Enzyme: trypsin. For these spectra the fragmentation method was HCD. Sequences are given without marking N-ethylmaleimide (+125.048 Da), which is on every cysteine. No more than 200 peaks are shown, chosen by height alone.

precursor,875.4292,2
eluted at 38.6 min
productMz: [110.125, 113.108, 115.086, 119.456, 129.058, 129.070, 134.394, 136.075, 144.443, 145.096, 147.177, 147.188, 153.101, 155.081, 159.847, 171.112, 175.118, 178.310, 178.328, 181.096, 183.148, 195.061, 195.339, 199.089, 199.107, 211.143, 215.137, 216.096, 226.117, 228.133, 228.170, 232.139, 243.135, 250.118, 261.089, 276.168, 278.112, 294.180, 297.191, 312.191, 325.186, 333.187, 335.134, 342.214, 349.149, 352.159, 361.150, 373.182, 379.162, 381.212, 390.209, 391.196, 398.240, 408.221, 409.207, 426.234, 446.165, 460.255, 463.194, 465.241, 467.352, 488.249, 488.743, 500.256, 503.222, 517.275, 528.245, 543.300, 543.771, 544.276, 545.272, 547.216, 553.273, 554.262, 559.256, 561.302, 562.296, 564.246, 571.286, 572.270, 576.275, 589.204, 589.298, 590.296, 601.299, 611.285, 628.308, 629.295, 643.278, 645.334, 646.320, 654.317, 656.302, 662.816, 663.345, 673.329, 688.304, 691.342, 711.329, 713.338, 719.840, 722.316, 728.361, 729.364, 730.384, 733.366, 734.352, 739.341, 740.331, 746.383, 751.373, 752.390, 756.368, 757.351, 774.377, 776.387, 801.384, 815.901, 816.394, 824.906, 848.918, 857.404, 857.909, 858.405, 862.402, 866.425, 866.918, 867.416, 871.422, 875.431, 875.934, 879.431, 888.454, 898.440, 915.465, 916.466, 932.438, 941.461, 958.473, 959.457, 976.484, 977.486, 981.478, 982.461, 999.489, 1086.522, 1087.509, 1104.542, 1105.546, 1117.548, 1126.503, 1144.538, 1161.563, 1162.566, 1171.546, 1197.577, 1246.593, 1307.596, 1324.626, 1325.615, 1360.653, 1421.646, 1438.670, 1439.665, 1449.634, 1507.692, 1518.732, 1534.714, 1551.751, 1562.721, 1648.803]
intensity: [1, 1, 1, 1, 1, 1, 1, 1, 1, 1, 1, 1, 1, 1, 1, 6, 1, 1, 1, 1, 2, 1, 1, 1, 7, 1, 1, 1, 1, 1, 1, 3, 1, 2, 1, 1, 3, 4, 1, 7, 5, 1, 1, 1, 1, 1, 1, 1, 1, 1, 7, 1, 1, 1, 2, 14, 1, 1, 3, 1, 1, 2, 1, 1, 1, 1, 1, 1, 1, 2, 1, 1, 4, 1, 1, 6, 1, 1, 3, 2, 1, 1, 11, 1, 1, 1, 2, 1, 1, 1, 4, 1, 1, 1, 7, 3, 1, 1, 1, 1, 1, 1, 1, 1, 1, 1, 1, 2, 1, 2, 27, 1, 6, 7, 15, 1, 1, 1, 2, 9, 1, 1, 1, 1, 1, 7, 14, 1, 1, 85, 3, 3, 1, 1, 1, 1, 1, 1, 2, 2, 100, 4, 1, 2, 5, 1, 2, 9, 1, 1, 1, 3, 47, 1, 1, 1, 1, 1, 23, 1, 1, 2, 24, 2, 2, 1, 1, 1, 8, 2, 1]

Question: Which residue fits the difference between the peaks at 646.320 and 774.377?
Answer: The observed gap, 128.057, agrees with the residue mass of glutamine (Q), 128.059.

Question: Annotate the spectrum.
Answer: [(175.12, "y1 +R"), (232.14, "y2 +G"), (333.19, "y3 +T"), (390.21, "y4 +G"), (553.27, "y5 +Y"), (654.32, "y6 +T"), (751.37, "y7 +P"), (879.43, "y8 +Q"), (976.48, "y9 +P"), (488.74, "y9++"), (1104.54, "y10 +Q"), (1161.56, "y11 +G"), (1324.63, "y12 +Y"), (662.82, "y12++"), (1438.67, "y13 +N"), (719.84, "y13++"), (1551.75, "y14 +I"), (776.39, "y14++"), (1648.80, "y15 +P"), (824.91, "y15++"), (199.11, "b2 +TP"), (312.19, "b3 +I"), (426.23, "b4 +N"), (589.30, "b5 +Y"), (646.32, "b6 +G"), (774.38, "b7 +Q"), (871.42, "b8 +P"), (999.49, "b9 +Q"), (1360.65, "b12 +PTY"), (1518.73, "b14 +GT"), (373.18, "y4-NH3"), (733.37, "y7-H2O"), (734.35, "y7-NH3"), (862.40, "y8-NH3"), (958.47, "y9-H2O"), (959.46, "y9-NH3"), (1086.52, "y10-H2O"), (1087.51, "y10-NH3"), (543.77, "y10-H2O++"), (1144.54, "y11-NH3"), (1307.60, "y12-NH3"), (1421.65, "y13-NH3"), (711.33, "y13-NH3++"), (1534.71, "y14-NH3"), (815.90, "y15-H2O++"), (816.39, "y15-NH3++"), (181.10, "b2-H2O"), (294.18, "b3-H2O"), (408.22, "b4-H2O"), (409.21, "b4-NH3"), (571.29, "b5-H2O"), (572.27, "b5-NH3"), (628.31, "b6-H2O"), (629.30, "b6-NH3"), (756.37, "b7-H2O"), (757.35, "b7-NH3"), (981.48, "b9-H2O"), (982.46, "b9-NH3"), (171.11, "a2"), (398.24, "a4"), (561.30, "a5"), (746.38, "a7"), (866.43, "p-H2O++"), (866.92, "p-NH3++"), (875.43, "p++"), (183.15, "PI-CO internal"), (211.14, "PI internal"), (216.10, "GTG internal"), (226.12, "QP internal"), (228.13, "IN internal"), (250.12, "NY-CO internal"), (278.11, "NY internal"), (325.19, "PIN internal"), (335.13, "NYG internal"), (349.15, "YGQ internal"), (379.16, "YGTG internal"), (391.20, "INY internal"), (463.19, "NYGQ internal"), (488.25, "PINY internal"), (545.27, "PINYG internal"), (673.33, "PINYGQ internal"), (136.08, "imm(Y)"), (590.30, "b5 isotope"), (867.42, "p-NH3++ isotope"), (875.93, "p++ isotope"), (977.49, "y9 isotope"), (1105.55, "y10 isotope"), (1162.57, "y11 isotope"), (1439.67, "y13 isotope")]

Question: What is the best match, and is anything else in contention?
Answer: TPINYGQPQPTYGTGR
Conf.: 0.99

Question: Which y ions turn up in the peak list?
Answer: y1, y2, y3, y4, y5, y6, y7, y8, y9, y10, y11, y12, y13, y14 and y15.

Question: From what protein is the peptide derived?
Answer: Transcription elongation factor SPT6 (FGENESH: predicted gene_3.629, A0A0K3CCM4, Rhodotorula toruloides), residues 1495 to 1510; the same sequence is also encoded elsewhere (other genes: 1).

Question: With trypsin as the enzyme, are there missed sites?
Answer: There are none.